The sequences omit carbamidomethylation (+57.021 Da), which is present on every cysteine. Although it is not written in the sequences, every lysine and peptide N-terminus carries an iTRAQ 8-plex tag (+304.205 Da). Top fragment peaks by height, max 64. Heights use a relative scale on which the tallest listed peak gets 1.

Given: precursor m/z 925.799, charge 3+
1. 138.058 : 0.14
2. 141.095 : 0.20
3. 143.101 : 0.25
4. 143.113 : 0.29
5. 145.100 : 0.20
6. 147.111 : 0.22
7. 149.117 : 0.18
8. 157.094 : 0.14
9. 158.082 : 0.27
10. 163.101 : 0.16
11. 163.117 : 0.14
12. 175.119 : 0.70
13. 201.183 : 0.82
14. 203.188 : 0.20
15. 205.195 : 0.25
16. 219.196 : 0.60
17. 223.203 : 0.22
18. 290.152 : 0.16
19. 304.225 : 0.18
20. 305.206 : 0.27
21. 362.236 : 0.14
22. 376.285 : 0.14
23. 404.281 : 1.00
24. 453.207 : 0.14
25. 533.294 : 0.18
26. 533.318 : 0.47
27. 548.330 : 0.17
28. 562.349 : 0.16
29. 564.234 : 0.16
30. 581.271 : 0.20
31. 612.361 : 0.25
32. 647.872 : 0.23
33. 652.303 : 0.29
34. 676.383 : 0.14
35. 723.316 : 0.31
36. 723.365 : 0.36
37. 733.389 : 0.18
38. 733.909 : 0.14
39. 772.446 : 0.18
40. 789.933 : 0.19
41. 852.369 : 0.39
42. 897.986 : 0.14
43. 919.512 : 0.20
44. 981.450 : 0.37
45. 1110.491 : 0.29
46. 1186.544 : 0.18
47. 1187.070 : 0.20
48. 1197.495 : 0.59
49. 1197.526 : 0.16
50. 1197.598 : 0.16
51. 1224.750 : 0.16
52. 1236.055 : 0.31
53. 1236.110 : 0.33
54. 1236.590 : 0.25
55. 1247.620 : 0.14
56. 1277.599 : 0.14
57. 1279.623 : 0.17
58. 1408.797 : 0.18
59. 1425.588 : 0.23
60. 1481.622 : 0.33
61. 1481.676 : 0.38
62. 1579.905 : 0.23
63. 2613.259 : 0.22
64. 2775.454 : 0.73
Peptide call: VEKEEAGGGISEEEAAQYDR, probability 0.99
Modified residues: only the fixed ones; Elemental formula: C103[13C]14H187N31[15N]2O44; Matched intensity: 34%; Precursor neutral mass: 2774.375 Da
Identified fragments: 175.119 [y(1)] | 376.285 [a(1)] | 404.281 [b(1)] | 453.207 [y(3)] | 533.318 [b(2)] | 564.234 [y(4)-NH3] | 581.271 [y(4)] | 612.361 [b(5)^2+] | 647.872 [b(6)^2+] | 652.303 [y(5)] | 676.383 [b(7)^2+] | 852.369 [y(7)] | 897.986 [b(12)^2+] | 1110.491 [y(9)] | 1186.544 [y(19)^2+] | 1197.495 [y(10)] | 1408.797 [b(8)] | 1481.676 [y(14)]

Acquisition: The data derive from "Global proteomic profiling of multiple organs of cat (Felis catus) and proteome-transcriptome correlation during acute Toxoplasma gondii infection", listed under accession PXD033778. The sample derives from Felis catus. Experimental condition: time: 7 days post-infection. Proteolysis was carried out with trypsin. The data come from TripleTOF 5600.